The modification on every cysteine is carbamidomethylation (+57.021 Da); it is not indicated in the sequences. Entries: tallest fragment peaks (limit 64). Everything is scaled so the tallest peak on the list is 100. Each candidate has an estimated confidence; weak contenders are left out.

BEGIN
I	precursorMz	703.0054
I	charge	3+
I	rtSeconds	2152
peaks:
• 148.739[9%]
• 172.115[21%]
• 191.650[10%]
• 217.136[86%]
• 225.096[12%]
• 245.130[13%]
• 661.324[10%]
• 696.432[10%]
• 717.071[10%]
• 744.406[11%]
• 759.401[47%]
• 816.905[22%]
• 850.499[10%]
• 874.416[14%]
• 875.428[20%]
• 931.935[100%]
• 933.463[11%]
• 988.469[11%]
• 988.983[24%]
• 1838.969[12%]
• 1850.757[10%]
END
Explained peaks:
a2	217.136
y3++	225.096
b2	245.130
y5	661.324
y13++	759.401
y14++	816.905
y15++	874.416
y16++	931.935
y17++	988.469
Peptide call: MIDDDGYRPNVGIVICNR (0.90)
Calculated mass: 2105.9986 Da | Precursor error: -2.0 ppm | Cleavages seen: 7 of 17 | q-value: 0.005 | Observed mass: 2105.994 Da | Order taken from the database: G6-I13, V14-I15, C16-R18

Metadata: The peptides come from proteins digested with trypsin. Precursors were fragmented using HCD; instrument: Orbitrap Exploris 480.